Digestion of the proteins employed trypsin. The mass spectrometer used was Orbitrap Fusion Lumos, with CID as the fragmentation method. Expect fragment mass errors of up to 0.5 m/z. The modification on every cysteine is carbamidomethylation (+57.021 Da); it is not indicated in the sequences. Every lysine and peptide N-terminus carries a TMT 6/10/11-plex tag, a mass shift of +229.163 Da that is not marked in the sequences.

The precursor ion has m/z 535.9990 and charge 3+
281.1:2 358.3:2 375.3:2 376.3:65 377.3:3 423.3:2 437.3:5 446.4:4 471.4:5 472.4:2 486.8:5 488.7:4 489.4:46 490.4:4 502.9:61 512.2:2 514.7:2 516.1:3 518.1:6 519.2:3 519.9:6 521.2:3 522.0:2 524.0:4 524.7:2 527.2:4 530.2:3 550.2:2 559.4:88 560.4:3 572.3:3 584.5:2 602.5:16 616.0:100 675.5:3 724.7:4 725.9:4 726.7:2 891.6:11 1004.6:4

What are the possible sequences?
STTGVSEILLK
Assignment confidence: 0.99
Close rivals: -

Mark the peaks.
[(376.3, "y1"), (489.4, "y2"), (602.5, "y3"), (516.1, "y7^2"), (675.5, "b5"), (891.6, "b7"), (446.4, "b7^2"), (1004.6, "b8"), (502.9, "b8^2"), (559.4, "b9^2"), (616.0, "b10^2"), (471.4, "y2-H2O"), (584.5, "y3-H2O"), (437.3, "b7-H2O^2"), (377.3, "y1+i"), (472.4, "y2-H2O+i"), (490.4, "y2+i")]

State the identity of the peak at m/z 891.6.
m/z 891.6 is assigned as b7, that is, the first 7 residues (STTGVSE), charge 1+.

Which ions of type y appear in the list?
y1, y2, y3 and y7.

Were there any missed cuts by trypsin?
None.

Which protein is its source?
Protein fem-1 homolog B (FEM1B, Q9UK73), residues 580 to 590.